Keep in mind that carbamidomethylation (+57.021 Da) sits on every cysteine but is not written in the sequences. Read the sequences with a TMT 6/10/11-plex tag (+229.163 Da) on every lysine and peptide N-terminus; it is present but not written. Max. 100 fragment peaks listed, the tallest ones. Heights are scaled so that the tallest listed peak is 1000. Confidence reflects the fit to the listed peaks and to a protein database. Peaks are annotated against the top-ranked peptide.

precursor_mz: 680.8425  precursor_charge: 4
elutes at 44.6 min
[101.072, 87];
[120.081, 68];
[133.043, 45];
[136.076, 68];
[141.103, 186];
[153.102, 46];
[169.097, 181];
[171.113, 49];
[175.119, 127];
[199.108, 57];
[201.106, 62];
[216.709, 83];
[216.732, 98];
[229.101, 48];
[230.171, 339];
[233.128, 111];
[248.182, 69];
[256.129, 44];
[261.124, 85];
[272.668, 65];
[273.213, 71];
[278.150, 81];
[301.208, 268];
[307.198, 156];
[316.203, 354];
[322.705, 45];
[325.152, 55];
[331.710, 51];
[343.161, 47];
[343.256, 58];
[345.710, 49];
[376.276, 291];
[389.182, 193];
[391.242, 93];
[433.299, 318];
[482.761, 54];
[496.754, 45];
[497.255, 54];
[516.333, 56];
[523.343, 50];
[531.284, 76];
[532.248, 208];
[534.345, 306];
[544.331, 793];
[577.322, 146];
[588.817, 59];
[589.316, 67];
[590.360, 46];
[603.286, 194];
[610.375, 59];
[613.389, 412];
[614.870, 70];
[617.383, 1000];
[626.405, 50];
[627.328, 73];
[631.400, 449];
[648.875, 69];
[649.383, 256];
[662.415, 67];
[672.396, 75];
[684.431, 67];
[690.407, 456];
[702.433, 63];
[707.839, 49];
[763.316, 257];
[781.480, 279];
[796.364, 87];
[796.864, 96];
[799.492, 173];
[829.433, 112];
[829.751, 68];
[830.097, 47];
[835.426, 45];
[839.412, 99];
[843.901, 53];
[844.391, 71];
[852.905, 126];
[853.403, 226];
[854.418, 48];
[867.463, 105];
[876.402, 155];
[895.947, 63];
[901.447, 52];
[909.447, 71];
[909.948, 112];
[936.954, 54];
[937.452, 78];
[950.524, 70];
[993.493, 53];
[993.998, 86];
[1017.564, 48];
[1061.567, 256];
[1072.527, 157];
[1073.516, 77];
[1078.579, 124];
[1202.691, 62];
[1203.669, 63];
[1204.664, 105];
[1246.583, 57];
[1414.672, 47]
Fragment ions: 175.119 -> y1 | 532.248 -> y5 | 603.286 -> y6 | 763.316 -> y7 | 876.402 -> y8 | 1072.527 -> y10 | 1246.583 -> y12 | 1414.672 -> y14 | 707.839 -> y14^2 | 577.322 -> b3 | 690.407 -> b4 | 950.524 -> b6 | 1078.579 -> b7 | 626.405 -> b4-CH4SO | 672.396 -> b4-H2O | 1061.567 -> b7-NH3 | 662.415 -> a4 | 101.072 -> imm(Q) | 133.043 -> imm(C(cam)) | 136.076 -> imm(Y) | 230.171 -> cleaved tag
First choice: VM(ox)TIPYQPMPASSPVICAGGQDR
Certainty: 0.99
Modifications: oxidation on M2
Molecular formula: C114[13C]4H191N30[15N]O36S3
Monoisotopic mass: 2719.3335 Da
Precursor error: +2.7 ppm
Intensity explained: 23%
Cleavages seen: 12 of 22
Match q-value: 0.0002
Protein match: Poly(rC) binding protein 1 (Pcbp1, A0A8I6AH91)
Neutral mass: 2719.341 Da
Order taken from the database: V1-T3, P5-Y6, P8-M9, P10-A11, P14-V15, G19-D22

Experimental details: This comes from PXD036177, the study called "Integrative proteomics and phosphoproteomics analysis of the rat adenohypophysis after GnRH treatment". Species of origin: Rattus norvegicus. Conditions of this sample: material: adenohypophysis; multiplexed conditions: negative control and GnRH (gonadorelin) treated. Cleavage enzyme: trypsin. The instrument in this experiment was Q Exactive HF; ions were fragmented by HCD.